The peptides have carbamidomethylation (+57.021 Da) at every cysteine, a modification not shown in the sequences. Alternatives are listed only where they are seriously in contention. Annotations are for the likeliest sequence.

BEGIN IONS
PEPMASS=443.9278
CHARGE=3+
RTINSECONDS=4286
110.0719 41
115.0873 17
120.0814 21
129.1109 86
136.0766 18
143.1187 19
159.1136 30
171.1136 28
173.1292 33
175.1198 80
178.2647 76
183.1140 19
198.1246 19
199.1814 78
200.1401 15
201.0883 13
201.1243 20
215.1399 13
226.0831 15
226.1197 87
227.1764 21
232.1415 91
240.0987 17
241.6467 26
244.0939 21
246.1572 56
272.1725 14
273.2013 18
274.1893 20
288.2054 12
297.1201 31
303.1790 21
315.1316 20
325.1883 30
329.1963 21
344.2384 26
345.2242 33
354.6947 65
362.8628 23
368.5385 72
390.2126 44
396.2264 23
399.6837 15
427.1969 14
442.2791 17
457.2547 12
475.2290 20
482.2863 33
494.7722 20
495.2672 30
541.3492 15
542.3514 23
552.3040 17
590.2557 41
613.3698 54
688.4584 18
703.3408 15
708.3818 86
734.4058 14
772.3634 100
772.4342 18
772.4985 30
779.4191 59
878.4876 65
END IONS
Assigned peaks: 708.3818 [y(6)], 175.1198 [y(1)], 199.1814 [a(2)], 368.5385 [y(10)³⁺], 354.6947 [y(6)²⁺], 878.4876 [y(8)], 779.4191 [y(7)], 246.1572 [y(2)], 390.2126 [y(7)²⁺], 110.0719 [Imm-H], 482.2863 [y(4)], 345.2242 [y(3)], 495.2672 [y(9)-NH3²⁺], 325.1883 [internal PQV], 241.6467 [y(4)²⁺], 396.2264 [internal PQVA], 227.1764 [b(2)], 494.7722 [y(9)-H2O²⁺], 552.3040 [y(10)²⁺]
Sequences that fit:
1) LLPQVAPEHVAR | very high, 99%
Elemental formula: C60H100N18O16; Explained intensity: 41%; Bond coverage: 8 of 11; Protein: Peptidyl-prolyl cis-trans isomerase (ppiB, Q2K8D7); Taxon: Rhizobium etli; Observed mass: 1328.762 Da; Termini: one end was not made by the enzyme; Residues whose order the peaks leave open: P3-Q4, P7-E8

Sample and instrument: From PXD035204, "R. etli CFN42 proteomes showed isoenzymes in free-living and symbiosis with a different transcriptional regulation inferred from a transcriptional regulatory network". Species sampled: Rhizobium etli CFN 42. The sample: strain: CFN42; material: bacteroids from root nodules; setting: symbiosis with Phaseolus vulgaris; time: 18 days post-inoculation. The proteins underwent trypsin digestion. These are HCD spectra acquired on LTQ.